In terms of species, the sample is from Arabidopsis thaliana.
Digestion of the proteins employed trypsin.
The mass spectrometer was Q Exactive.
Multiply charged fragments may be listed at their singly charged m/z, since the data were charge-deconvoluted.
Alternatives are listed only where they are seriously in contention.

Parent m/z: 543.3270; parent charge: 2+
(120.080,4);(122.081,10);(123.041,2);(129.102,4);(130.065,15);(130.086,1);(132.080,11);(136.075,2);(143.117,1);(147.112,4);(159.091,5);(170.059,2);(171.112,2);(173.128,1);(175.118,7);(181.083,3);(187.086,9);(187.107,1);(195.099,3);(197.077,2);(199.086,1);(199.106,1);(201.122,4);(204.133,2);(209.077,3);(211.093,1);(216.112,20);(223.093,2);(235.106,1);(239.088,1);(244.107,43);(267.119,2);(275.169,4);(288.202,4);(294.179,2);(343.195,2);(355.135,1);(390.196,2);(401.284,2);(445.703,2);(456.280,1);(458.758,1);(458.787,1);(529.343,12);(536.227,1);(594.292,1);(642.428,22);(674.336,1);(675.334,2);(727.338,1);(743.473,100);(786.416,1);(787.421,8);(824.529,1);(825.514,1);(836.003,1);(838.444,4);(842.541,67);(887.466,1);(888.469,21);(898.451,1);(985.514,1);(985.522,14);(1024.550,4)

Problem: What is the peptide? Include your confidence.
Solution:
  GWVTLQLIR, 0.99

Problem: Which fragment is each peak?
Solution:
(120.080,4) [?];(122.081,10) [?];(123.041,2) [?];(129.102,4) [?];(130.065,15) [?];(130.086,1) [?];(132.080,11) [?];(136.075,2) [?];(143.117,1) [?];(147.112,4) [?];(159.091,5) [immonium W];(170.059,2) [?];(171.112,2) [?];(173.128,1) [VT-CO internal];(175.118,7) [y1];(181.083,3) [?];(187.086,9) [?];(187.107,1) [?];(195.099,3) [?];(197.077,2) [?];(199.086,1) [?];(199.106,1) [?];(201.122,4) [VT internal];(204.133,2) [?];(209.077,3) [?];(211.093,1) [?];(216.112,20) [a2];(223.093,2) [?];(235.106,1) [?];(239.088,1) [?];(244.107,43) [b2];(267.119,2) [?];(275.169,4) [?];(288.202,4) [y2];(294.179,2) [?];(343.195,2) [TLQ internal];(355.135,1) [?];(390.196,2) [?];(401.284,2) [y3];(445.703,2) [?];(456.280,1) [TLQL internal];(458.758,1) [?];(458.787,1) [?];(529.343,12) [y4];(536.227,1) [?];(594.292,1) [?];(642.428,22) [y5];(674.336,1) [?];(675.334,2) [?];(727.338,1) [?];(743.473,100) [y6];(786.416,1) [?];(787.421,8) [?];(824.529,1) [y7-H2O];(825.514,1) [y7-NH3];(836.003,1) [?];(838.444,4) [?];(842.541,67) [y7];(887.466,1) [?];(888.469,21) [?];(898.451,1) [?];(985.514,1) [?];(985.522,14) [?];(1024.550,4) [?]

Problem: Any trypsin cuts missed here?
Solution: There are none.

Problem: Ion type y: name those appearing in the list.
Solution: y1, y2, y3, y4, y5, y6 and y7.

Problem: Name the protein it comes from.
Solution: DEAD-box ATP-dependent RNA helicase 3, chloroplastic (RH3, Q8L7S8), residues 548 to 556 (not unique: other genes encoding it, 3).